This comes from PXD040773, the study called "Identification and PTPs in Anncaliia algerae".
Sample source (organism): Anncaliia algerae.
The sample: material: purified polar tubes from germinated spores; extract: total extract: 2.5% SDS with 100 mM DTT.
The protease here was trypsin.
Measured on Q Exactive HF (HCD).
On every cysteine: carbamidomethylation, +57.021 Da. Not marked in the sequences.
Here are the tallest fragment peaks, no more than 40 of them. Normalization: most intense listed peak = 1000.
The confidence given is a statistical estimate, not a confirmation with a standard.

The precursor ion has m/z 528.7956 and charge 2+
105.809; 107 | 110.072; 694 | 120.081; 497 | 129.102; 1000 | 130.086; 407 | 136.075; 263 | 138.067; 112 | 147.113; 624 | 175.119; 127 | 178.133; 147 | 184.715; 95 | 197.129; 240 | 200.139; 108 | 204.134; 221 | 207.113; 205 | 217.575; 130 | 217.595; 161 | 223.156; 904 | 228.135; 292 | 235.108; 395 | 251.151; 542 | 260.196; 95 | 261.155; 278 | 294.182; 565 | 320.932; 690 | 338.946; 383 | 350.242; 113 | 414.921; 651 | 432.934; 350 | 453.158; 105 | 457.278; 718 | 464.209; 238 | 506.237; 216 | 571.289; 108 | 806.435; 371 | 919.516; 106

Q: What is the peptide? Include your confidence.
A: HIYSVPVGGK
Estimated probability: 99%

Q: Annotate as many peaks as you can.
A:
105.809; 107 [n/a] | 110.072; 694 [imm H] | 120.081; 497 [n/a] | 129.102; 1000 [y1-H2O] | 130.086; 407 [y1-NH3] | 136.075; 263 [imm Y] | 138.067; 112 [n/a] | 147.113; 624 [y1] | 175.119; 127 [n/a] | 178.133; 147 [n/a] | 184.715; 95 [n/a] | 197.129; 240 [int VP] | 200.139; 108 [n/a] | 204.134; 221 [y2] | 207.113; 205 [n/a] | 217.575; 130 [n/a] | 217.595; 161 [n/a] | 223.156; 904 [a2] | 228.135; 292 [n/a] | 235.108; 395 [n/a] | 251.151; 542 [b2] | 260.196; 95 [n/a] | 261.155; 278 [y3] | 294.182; 565 [n/a] | 320.932; 690 [n/a] | 338.946; 383 [n/a] | 350.242; 113 [n/a] | 414.921; 651 [n/a] | 432.934; 350 [n/a] | 453.158; 105 [n/a] | 457.278; 718 [y5] | 464.209; 238 [n/a] | 506.237; 216 [n/a] | 571.289; 108 [n/a] | 806.435; 371 [y8] | 919.516; 106 [y9]